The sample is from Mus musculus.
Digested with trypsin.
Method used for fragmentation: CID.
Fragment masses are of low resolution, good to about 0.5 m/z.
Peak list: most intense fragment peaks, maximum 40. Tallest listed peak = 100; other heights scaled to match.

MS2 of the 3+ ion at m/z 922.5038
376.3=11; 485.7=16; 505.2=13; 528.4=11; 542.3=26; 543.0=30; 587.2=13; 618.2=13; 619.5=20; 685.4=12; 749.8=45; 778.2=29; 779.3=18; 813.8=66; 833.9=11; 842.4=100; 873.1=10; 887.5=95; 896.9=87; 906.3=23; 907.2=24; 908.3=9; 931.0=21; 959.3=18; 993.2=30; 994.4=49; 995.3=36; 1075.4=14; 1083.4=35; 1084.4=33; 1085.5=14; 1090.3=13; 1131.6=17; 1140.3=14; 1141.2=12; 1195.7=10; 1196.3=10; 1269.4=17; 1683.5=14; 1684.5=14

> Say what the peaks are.
y2 +EK[TMT6plex] 505.2 | y3 +L 618.2 | y4 +C[Carbamidomethyl] 778.2 | y6 +GA 906.3 | y7 +S 993.2 | y8 +F 1140.3 | y13^2 842.4 | y18^2 1090.3 | b1 +[TMT6plex]-K[TMT6plex] 587.2 | b5^2 485.7 | b6 +L 1083.4 | b6^2 542.3 | b8^2 +PG 619.5 | b10^2 +ME 749.8 | b11^2 +Q 813.8 | b12^2 +F 887.5 | b14^2 +SG 959.3 | b15^2 +A 994.4 | b18^2 +C[Carbamidomethyl]LE 1195.7 | y4+i 779.3 | y8+i 1141.2

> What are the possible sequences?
{"[TMT6plex]-K[TMT6plex]PQASLPGMEQFSGAC[Carbamidomethyl]LEK[TMT6plex]": "99%"}

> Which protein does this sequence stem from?
Actin cross-linking family 7 (Macf1, B1ARU4), residues 3728 to 3746.

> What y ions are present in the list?
y2, y3, y4, y6, y7, y8, y13 and y18.

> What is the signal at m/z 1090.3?
Identity of m/z 1090.3: y18^2 - the last 18 residues (PQASLPGMEQFSGACLEK), charge 2+.